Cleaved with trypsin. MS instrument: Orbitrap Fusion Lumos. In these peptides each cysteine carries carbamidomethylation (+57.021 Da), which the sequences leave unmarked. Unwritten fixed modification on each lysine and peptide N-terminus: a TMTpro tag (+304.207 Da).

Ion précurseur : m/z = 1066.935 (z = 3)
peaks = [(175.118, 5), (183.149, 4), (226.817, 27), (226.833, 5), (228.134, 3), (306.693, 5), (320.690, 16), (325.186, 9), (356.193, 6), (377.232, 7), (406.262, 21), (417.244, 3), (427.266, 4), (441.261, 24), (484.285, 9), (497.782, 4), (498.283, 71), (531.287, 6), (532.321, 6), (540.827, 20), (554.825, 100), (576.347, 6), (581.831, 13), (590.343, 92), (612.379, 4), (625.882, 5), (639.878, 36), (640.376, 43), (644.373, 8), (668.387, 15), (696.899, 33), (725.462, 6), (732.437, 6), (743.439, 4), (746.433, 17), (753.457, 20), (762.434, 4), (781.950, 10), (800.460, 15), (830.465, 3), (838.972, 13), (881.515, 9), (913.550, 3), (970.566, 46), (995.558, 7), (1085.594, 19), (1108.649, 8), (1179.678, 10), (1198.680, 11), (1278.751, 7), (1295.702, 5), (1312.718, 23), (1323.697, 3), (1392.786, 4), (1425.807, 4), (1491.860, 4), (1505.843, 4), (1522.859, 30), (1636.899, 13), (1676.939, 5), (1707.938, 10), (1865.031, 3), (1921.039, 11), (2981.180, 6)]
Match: TPHIQNLAVGGVANPINLDGLGVLNLER
How sure: firm, 99%
Mods: only the fixed ones
Chemical formula: C135[13C]7H237N39[15N]2O42
Share of listed intensity explained: 88%
Bond coverage: 25 of 27
Precursor neutral mass: 3197.783 Da
Labelled peaks: y1+ 175.118, NL internal 228.134, b3++ 320.690, NPI internal 325.186, IQN internal 356.193, b4++ 377.232, b1+ 406.262, y3+ 417.244, b5++ 441.261, b6++ 498.283, y4+ 531.287, b7++ 554.825, b8-NH3++ 581.831, b8++ 590.343, a3+ 612.379, b9++ 639.878, b3+ 640.376, y5+ 644.373, b10++ 668.387, b11++ 696.899, a4+ 725.462, y6+ 743.439, b12++ 746.433, b4+ 753.457, b13++ 781.950, y7+ 800.460, b14-NH3++ 830.465, b14++ 838.972, b5+ 881.515, y8+ 913.550, y9+ 970.566, b6+ 995.558, y10+ 1085.594, b7+ 1108.649, b8+ 1179.678, y11+ 1198.680, b9+ 1278.751, y12-NH3+ 1295.702, y12+ 1312.718, b11+ 1392.786, y13+ 1425.807, b12+ 1491.860, y14-NH3+ 1505.843, y14+ 1522.859, y15+ 1636.899, b14+ 1676.939, y16+ 1707.938, y19+ 1921.039